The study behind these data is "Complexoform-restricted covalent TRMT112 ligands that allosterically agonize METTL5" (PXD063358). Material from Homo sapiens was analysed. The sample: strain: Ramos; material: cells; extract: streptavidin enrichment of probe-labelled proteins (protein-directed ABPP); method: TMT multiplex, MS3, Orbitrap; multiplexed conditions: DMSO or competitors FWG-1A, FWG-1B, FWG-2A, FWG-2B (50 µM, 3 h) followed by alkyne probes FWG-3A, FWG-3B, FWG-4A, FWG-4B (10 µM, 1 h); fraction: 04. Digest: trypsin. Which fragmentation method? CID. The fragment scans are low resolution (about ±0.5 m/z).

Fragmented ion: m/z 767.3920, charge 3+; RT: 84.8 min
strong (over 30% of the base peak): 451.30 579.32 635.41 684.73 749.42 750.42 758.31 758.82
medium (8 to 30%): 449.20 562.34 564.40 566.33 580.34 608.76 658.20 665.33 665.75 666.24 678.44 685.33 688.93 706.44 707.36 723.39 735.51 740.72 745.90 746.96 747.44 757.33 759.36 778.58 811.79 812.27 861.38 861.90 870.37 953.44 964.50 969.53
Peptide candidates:
  YAAIDPSM(+15.99)VSAEELEVQK(+304.21) (confidence 60%)
Observed mass: 2299.154 Da
Annotation: 451.30 = y1 | 579.32 = y2 | 580.34 = y2 isotope | 678.44 = y3 | 747.44 = b14++ | 811.79 = b15++ | 861.38 = b16++ | 964.50 = b9